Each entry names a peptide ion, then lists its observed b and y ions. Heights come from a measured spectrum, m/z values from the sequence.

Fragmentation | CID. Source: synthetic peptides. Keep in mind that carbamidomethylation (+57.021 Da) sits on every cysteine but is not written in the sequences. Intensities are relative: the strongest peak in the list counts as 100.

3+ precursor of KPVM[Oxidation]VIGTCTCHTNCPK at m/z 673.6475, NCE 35
202.602 (17%) y3^2;
226.155 (14%) b2;
244.166 (21%) y2;
325.223 (7%) b3;
371.220 (3%) b7^2;
378.677 (14%) y6^2;
404.196 (14%) y3;
421.744 (7%) b8^2;
458.692 (14%) y7^2;
472.259 (7%) b4;
501.759 (14%) b9^2;
509.216 (17%) y8^2;
518.239 (28%) y4;
552.283 (14%) b10^2;
571.327 (28%) b5;
589.231 (17%) y9^2;
619.287 (90%) y5;
632.298 (31%) b11^2;
639.755 (24%) y10^2;
668.266 (7%) y11^2;
684.411 (10%) b6;
700.828 (3%) b12^2;
724.808 (62%) y12^2;
741.433 (10%) b7;
751.352 (24%) b13^2;
756.346 (66%) y6;
774.342 (38%) y13^2;
808.373 (28%) b14^2;
842.480 (38%) b8;
847.859 (55%) y14^2;
888.388 (79%) b15^2;
897.394 (59%) y15^2;
916.376 (38%) y7;
936.915 (10%) b16^2;
945.920 (100%) y16^2;
1002.511 (7%) b9;
1017.424 (14%) y8;
1103.559 (14%) b10;
1263.589 (10%) b11;
1335.524 (14%) y11

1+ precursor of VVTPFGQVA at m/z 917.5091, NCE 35
544.313 (4%) b5;
601.334 (7%) b6;
618.325 (100%) y6;
719.372 (59%) y7;
729.393 (30%) b7;
828.461 (88%) b8

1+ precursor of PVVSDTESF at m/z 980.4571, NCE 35
296.197 (7%) b3;
383.229 (17%) b4;
483.209 (1%) y4;
498.256 (58%) b5;
598.235 (3%) y5;
599.304 (30%) b6;
685.268 (19%) y6;
728.346 (100%) b7;
784.336 (23%) y7;
815.378 (95%) b8;
883.404 (2%) y8

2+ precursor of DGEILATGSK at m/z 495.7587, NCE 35
147.113 (2%) y1;
173.056 (7%) b2;
234.145 (7%) y2;
291.166 (12%) y3;
302.098 (46%) b3;
392.214 (61%) y4;
409.735 (7%) y8^2;
415.182 (54%) b4;
438.245 (5%) y9^2;
463.251 (68%) y5;
528.266 (34%) b5;
576.335 (100%) y6;
599.304 (22%) b6;
689.419 (80%) y7;
700.351 (12%) b7;
757.373 (2%) b8;
818.462 (5%) y8;
844.405 (12%) b9

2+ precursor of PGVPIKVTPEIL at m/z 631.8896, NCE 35
245.186 (4%) y2;
254.150 (19%) b3;
351.203 (1%) b4;
464.287 (9%) b5;
471.281 (18%) y4;
505.318 (5%) y9^2;
509.800 (18%) b10^2;
554.852 (8%) y10^2;
566.342 (100%) b11^2;
572.329 (14%) y5;
583.363 (3%) y11^2;
592.382 (6%) b6;
671.397 (2%) y6;
691.450 (11%) b7;
792.498 (28%) b8;
799.492 (3%) y7;
889.551 (1%) b9;
912.576 (1%) y8;
1009.629 (55%) y9;
1018.593 (21%) b10;
1131.677 (4%) b11;
1165.719 (1%) y11

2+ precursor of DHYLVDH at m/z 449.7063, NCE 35
156.077 (24%) y1;
253.093 (95%) b2;
271.104 (14%) y2;
370.172 (19%) y3;
372.172 (10%) b6^2;
392.193 (43%) y6^2;
416.156 (33%) b3;
483.256 (33%) y4;
529.241 (14%) b4;
628.309 (19%) b5;
646.320 (100%) y5;
743.336 (29%) b6

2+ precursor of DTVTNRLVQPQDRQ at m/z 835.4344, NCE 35
303.178 (11%) y2;
627.339 (3%) y10^2;
643.316 (13%) y5;
687.342 (3%) b6;
727.397 (1%) y12^2;
762.400 (10%) b13^2;
771.374 (27%) y6;
777.921 (100%) y13^2;
800.426 (2%) b7;
870.443 (4%) y7;
899.495 (6%) b8;
983.527 (7%) y8;
1027.553 (17%) b9;
1252.664 (6%) b11;
1253.671 (3%) y10;
1367.691 (20%) b12

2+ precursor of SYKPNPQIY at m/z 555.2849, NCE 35
182.081 (11%) y1;
251.103 (6%) b2;
295.165 (28%) y2;
295.650 (3%) b5^2;
379.198 (17%) b3;
408.206 (42%) b7^2;
464.748 (100%) b8^2;
511.769 (1%) y8^2;
520.277 (16%) y4;
590.293 (17%) b5;
687.346 (1%) b6;
731.372 (40%) y6;
815.405 (58%) b7;
859.467 (17%) y7;
928.489 (28%) b8

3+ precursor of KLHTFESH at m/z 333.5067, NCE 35
156.077 (38%) y1;
243.109 (25%) y2;
310.637 (100%) y5^2;
314.184 (25%) b5^2;
372.151 (50%) y3;
379.245 (38%) b3;
422.222 (25%) b7^2;
435.709 (50%) y7^2;
519.220 (38%) y4

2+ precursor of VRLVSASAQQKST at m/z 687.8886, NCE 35
256.177 (2%) b2;
335.193 (6%) y3;
369.261 (4%) b3;
392.737 (1%) b8^2;
454.228 (2%) y9^2;
456.767 (2%) b9^2;
463.251 (4%) y4;
468.329 (19%) b4;
520.796 (5%) b10^2;
555.361 (9%) b5;
584.844 (13%) b11^2;
591.310 (2%) y5;
626.398 (24%) b6;
628.359 (100%) b12^2;
638.354 (3%) y12^2;
662.347 (4%) y6;
713.430 (10%) b7;
749.379 (7%) y7;
784.468 (24%) b8;
820.416 (3%) y8;
907.448 (9%) y9;
912.526 (44%) b9;
1006.516 (2%) y10;
1040.585 (59%) b10;
1119.600 (4%) y11;
1168.680 (7%) b11

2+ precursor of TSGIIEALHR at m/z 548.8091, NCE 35
175.119 (6%) y1;
189.087 (3%) b2;
246.108 (10%) b3;
312.178 (17%) y2;
313.174 (5%) y5^2;
359.193 (17%) b4;
369.716 (3%) y6^2;
425.262 (14%) y3;
426.259 (7%) y7^2;
454.769 (51%) y8^2;
472.277 (9%) b5;
496.299 (26%) y4;
498.285 (12%) y9^2;
601.319 (3%) b6;
625.342 (59%) y5;
672.356 (5%) b7;
738.426 (100%) y6;
785.440 (4%) b8;
851.510 (4%) y7;
908.531 (15%) y8;
922.499 (12%) b9

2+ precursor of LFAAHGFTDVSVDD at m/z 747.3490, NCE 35
249.072 (22%) y2;
261.160 (2%) b2;
332.197 (4%) b3;
348.140 (8%) y3;
372.695 (2%) b7^2;
435.172 (20%) y4;
480.732 (3%) b9^2;
530.267 (7%) b10^2;
534.241 (9%) y5;
540.293 (5%) b5;
546.236 (1%) y10^2;
573.783 (18%) b11^2;
581.754 (2%) y11^2;
597.314 (5%) b6;
617.273 (4%) y12^2;
623.317 (15%) b12^2;
649.268 (8%) y6;
680.830 (86%) b13^2;
690.807 (15%) y13^2;
845.430 (13%) b8;
897.384 (3%) y8;
954.405 (3%) y9;
960.457 (16%) b9;
1059.526 (100%) b10;
1091.464 (2%) y10;
1146.558 (25%) b11;
1162.501 (5%) y11;
1233.538 (5%) y12;
1245.626 (30%) b12